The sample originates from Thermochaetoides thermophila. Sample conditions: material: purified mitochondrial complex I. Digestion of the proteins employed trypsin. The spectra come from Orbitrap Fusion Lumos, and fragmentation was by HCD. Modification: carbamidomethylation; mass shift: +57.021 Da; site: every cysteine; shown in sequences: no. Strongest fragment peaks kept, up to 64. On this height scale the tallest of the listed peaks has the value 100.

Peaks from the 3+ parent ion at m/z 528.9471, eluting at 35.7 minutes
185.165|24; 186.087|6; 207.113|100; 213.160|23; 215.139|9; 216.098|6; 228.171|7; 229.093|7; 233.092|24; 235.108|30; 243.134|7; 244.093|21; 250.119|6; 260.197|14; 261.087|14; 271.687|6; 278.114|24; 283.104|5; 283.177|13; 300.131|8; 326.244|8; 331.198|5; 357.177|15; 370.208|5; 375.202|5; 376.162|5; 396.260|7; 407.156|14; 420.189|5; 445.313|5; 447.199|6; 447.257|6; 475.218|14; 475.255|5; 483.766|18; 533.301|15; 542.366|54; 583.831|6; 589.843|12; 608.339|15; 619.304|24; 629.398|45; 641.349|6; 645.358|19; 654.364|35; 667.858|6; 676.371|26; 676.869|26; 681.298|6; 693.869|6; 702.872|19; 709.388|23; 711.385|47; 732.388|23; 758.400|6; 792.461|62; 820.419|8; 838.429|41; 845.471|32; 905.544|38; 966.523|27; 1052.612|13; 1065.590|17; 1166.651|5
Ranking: {"YNEIVKETSNFIK": "firm"}
PTMs: none
Monoisotopic mass: 1583.8195 Da
Mass error: -0.0 ppm
Share of listed intensity explained: 37%
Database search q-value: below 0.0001
Source protein: Elongation factor 1-alpha (CTHT_0012210, G0S136)
Observed mass: 1583.819 Da
Annotation: 260.197 y2 | 608.339 y5 | 709.388 y6 | 838.429 y7 | 966.523 y8 | 483.766 y8²⁺ | 1065.590 y9 | 533.301 y9²⁺ | 589.843 y10²⁺ | 654.364 y11²⁺ | 711.385 y12²⁺ | 278.114 b2 | 407.156 b3 | 619.304 b5 | 820.419 y7-H2O | 475.255 y8-NH3²⁺ | 645.358 y11-H2O²⁺ | 702.872 y12-NH3²⁺ | 261.087 b2-NH3 | 250.119 a2 | 357.177 int NEI | 375.202 int NFI
Likely co-fragmented peptide: AYANNFLYSPGKLK, 3+, precursor 529.28. Ions: 235.108 b2 | 420.189 b4 | 445.313 y4 | 542.366 y5 | 629.398 y6 | 681.298 b6 | 792.461 y7 | 905.544 y8 | 1052.612 y9 | 1166.651 y10